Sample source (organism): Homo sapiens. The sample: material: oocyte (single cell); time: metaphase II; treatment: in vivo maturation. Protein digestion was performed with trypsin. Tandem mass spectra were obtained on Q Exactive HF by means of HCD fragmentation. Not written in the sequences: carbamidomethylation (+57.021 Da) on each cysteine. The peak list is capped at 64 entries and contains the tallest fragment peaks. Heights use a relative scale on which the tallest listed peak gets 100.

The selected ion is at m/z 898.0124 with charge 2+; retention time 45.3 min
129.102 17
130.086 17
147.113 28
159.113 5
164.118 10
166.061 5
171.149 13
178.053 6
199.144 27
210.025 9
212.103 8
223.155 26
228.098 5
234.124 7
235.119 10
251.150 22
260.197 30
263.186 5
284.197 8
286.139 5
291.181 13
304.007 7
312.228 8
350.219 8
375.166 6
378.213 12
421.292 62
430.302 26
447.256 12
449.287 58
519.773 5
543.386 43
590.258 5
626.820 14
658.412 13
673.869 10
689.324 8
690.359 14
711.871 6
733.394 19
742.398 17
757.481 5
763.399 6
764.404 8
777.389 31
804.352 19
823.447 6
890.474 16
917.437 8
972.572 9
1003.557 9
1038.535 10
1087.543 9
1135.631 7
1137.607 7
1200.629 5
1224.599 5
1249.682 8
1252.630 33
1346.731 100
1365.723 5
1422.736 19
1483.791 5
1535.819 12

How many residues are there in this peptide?
A total of 16 residues.

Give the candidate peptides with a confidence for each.
VVLHPNYSQVDIGLIK
How sure: confident

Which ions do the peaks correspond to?
129.102	y1-H2O
130.086	y1-NH3
147.113	y1
171.149	a2
199.144	b2
212.103	int(PN)
223.155	int(LH-CO)
235.119	int(HP)
251.150	int(LH)
260.197	y2
284.197	int(IGL)
286.139	int(DIG)
312.228	b3
350.219	int(VLH)
375.166	int(PNY)
421.292	a4
430.302	y4
449.287	b4
519.773	b9²⁺
543.386	y5
590.258	int(PNYSQ)
626.820	b11²⁺
658.412	y6
673.869	y12²⁺
689.324	int(PNYSQV)
711.871	b13²⁺
733.394	y13-H2O²⁺
742.398	y13²⁺
757.481	y7
823.447	b7
972.572	y9
1038.535	b9
1135.631	y10
1137.607	b10
1249.682	y11
1252.630	b11
1346.731	y12
1365.723	b12
1422.736	b13
1483.791	y13
1535.819	b14

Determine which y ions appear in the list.
y1, y2, y4, y5, y6, y7, y9, y10, y11, y12 and y13.

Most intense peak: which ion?
At m/z 1346.731: y12, corresponding to the last 12 residues (PNYSQVDIGLIK), charge 1+.

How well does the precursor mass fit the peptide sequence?
The calculated m/z equals 898.0093; accordingly, the error equals +3.5 ppm.